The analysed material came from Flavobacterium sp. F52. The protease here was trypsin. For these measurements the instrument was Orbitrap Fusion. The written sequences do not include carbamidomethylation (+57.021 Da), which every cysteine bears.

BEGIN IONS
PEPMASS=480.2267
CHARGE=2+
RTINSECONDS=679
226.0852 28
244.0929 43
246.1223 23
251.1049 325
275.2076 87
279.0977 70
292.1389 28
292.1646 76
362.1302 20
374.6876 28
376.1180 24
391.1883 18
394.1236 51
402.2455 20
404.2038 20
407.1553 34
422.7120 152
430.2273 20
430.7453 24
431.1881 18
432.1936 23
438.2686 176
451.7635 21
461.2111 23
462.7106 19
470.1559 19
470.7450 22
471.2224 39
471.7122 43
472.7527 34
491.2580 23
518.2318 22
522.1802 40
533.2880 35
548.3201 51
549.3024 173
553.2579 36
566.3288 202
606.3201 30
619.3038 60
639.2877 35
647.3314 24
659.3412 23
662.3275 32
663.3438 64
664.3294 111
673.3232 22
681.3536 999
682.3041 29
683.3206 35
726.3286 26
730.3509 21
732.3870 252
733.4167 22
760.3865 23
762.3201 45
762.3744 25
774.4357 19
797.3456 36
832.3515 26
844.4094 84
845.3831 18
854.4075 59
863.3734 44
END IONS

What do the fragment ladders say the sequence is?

Neutral mass 958.439 Da (precursor m/z 480.2267, 2+).

y series, reading in from the C-terminus, initial value water plus a proton (19.018):
y2 275.2076: +256.1898 = possibly K + K
y3 438.2686: +163.0610 = Y
y4 566.3288: +128.0602 = Q
y5 681.3536: +115.0248 = D
y6 844.4094: +163.0558 = Y
MH+ - last y ion: 115.04 = D

Reading from the N-terminal end, the b series starts at a proton (1.007):
b2 279.0977: +278.0904 = maybe D + Y, or F + M, or M + M(+15.99); order not shown
b3 394.1236: +115.0259 = D
b4 522.1802: +128.0566 = Q
Mass difference, last b ion to MH+ minus H2O: 419.26 = a stretch of undetermined residues

Sequence with mass gaps: DYDQY[256.1898].

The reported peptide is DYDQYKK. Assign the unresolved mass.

Gap 256.1898 -> KK (256.190)
Calculated mass 958.440 Da; observed 958.439 Da.

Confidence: secure
Explained peaks:
  244.0929 internal DQ
  251.1049 a2
  275.2076 y2
  279.0977 b2
  292.1646 internal YK
  376.1180 b3-H2O
  394.1236 b3
  407.1553 internal YDQ
  422.7120 y6²⁺
  438.2686 y3
  471.2224 parent-H2O²⁺
  471.7122 parent-NH3²⁺
  522.1802 b4
  548.3201 y4-H2O
  549.3024 y4-NH3
  566.3288 y4
  663.3438 y5-H2O
  664.3294 y5-NH3
  681.3536 y5
  844.4094 y6